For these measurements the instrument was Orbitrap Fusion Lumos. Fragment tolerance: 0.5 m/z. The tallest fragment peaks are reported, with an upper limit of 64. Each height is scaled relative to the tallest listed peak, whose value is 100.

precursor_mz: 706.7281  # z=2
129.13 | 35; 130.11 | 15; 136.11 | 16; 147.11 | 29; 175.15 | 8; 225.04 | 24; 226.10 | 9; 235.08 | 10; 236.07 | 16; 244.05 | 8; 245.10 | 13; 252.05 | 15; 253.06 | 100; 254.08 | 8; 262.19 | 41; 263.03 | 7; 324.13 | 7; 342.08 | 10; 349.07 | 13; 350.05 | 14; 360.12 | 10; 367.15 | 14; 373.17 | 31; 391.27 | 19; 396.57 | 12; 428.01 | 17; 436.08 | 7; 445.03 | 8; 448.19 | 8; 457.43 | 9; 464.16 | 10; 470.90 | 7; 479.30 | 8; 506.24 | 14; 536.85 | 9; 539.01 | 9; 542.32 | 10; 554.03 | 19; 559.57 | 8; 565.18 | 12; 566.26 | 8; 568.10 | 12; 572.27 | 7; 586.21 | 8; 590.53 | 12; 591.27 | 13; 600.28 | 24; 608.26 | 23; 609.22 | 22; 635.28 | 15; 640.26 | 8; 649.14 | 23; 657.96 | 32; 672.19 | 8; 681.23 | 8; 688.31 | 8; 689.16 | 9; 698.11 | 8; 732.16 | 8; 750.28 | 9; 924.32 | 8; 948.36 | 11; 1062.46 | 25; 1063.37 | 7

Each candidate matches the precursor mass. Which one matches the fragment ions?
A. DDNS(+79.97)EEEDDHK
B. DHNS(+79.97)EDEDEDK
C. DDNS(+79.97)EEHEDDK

It's B: DHNS(+79.97)EDEDEDK. How many b and y ions does each candidate match? 3 for A, 9 for B and 5 for C.

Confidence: 0.99
Annotation:
253.06 → b2
262.19 → y2
129.13 → y1-H2O
657.96 → precursor-H3PO4++
373.17 → y3-H2O
147.11 → y1
1062.46 → y9-H3PO4
600.28 → y10-H3PO4++
225.04 → a2
391.27 → y3
635.28 → y5
367.15 → b3
506.24 → y4
350.05 → b3-NH3
245.10 → y2-NH3
349.07 → b3-H2O
565.18 → b5-H3PO4
948.36 → y8-H3PO4
235.08 → b2-H2O
750.28 → y6
924.32 → b8-H3PO4
244.05 → y2-H2O
436.08 → b4-H3PO4
1063.37 → y9-H3PO4 M+1